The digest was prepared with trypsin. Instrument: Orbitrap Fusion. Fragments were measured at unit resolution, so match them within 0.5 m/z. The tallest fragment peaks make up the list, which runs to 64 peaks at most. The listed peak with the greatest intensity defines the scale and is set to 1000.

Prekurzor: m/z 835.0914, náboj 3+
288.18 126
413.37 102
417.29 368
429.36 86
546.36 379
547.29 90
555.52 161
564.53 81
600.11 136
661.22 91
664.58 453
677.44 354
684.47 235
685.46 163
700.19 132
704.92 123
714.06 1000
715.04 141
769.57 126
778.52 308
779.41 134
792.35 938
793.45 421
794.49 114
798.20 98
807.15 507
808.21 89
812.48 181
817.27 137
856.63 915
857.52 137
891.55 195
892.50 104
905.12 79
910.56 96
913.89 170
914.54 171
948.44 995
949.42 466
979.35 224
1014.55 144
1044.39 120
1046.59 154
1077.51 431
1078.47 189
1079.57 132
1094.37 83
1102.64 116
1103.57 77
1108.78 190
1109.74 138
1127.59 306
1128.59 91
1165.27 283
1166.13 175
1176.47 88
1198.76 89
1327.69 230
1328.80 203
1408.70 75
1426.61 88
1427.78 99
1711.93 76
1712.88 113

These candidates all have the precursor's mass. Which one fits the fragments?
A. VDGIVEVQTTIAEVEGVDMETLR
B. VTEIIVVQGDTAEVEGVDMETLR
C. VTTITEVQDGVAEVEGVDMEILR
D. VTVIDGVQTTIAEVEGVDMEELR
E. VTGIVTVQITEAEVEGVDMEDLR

It's D: VTVIDGVQTTIAEVEGVDMEELR.

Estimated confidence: 0.99
Annotation:
y2: 288.18
y3: 417.29
y4: 546.36
y5: 677.44
y6: 792.35
y7: 891.55
y8: 948.44
y9: 1077.51
y10: 1176.47
y16++: 910.56
y20++: 1102.64
b4: 413.37
b7: 684.47
b8: 812.48
b10: 1014.55
b11: 1127.59
b11++: 564.53
b12: 1198.76
b12++: 600.11
b13: 1327.69
b13++: 664.58
b14++: 714.06
b15++: 778.52
b16++: 807.15
b17: 1711.93
b17++: 856.63
b18++: 913.89
b20++: 1044.39
b21++: 1108.78
b22++: 1165.27
b11-H2O++: 555.52
b14-H2O: 1408.70
b14-H2O++: 704.92
b15-H2O++: 769.57
b16-H2O++: 798.20
b18-H2O++: 905.12
y4 M+1: 547.29
y6 M+1: 793.45
y7 M+1: 892.50
y8 M+1: 949.42
y9 M+1: 1078.47
b11 M+1: 1128.59
b13 M+1: 1328.80